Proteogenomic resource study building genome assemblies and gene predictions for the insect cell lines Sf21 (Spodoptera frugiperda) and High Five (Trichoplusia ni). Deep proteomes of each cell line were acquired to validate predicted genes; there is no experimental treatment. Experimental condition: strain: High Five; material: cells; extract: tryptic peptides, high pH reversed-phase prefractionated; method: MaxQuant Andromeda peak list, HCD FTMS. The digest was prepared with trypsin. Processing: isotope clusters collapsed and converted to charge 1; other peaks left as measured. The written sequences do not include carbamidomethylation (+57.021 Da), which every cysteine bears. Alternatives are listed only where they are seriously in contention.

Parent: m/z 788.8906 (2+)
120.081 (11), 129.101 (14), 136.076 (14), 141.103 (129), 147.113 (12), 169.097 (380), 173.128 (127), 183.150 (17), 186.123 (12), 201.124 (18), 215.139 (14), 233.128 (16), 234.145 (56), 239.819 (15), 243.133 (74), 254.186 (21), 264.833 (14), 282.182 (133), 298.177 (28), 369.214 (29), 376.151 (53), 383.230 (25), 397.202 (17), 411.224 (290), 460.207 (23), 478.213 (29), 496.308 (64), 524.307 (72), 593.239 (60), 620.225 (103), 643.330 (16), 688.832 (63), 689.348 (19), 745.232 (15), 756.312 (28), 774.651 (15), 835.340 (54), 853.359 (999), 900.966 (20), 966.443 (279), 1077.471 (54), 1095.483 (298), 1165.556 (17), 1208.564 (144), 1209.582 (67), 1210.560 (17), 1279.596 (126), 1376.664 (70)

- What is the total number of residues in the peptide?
  14 residues long.

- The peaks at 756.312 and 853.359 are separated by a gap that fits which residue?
  They sit 97.047 apart, and that matches proline (P) (residue mass 97.053).

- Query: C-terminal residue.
  Lysine, written K.

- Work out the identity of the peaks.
  129.10 y1-18, 136.08 immonium Y, 141.10 internal PA-28, 147.11 y1, 169.10 internal PA, 173.13 a2, 201.12 b2, 215.14 internal IE-28, 234.15 y2, 243.13 internal IE, 282.18 internal LPA, 298.18 b3, 369.21 b4, 376.15 internal PYD, 411.22 internal PAIE, 460.21 y4-18, 478.21 y4, 524.31 internal PAIEL, 593.24 y5, 688.83 y12^2, 756.31 y6, 835.34 y7-18, 853.36 y7, 966.44 y8, 1077.47 y9-18, 1095.48 y9, 1208.56 y10, 1279.60 y11, 1376.66 y12

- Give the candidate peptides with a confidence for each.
  SLPAIELPYDEDSK
Conf.: near certain

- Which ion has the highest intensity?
  The peak at m/z 853.359 is assigned to y7, which represents the last 7 residues (PYDEDSK), charge 1+.

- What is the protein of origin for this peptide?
  Ubiquitin carboxyl-terminal hydrolase (LOC113503645, A0A7E5WL51, Trichoplusia ni), residues 154 to 167.

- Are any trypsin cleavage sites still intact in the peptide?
  No.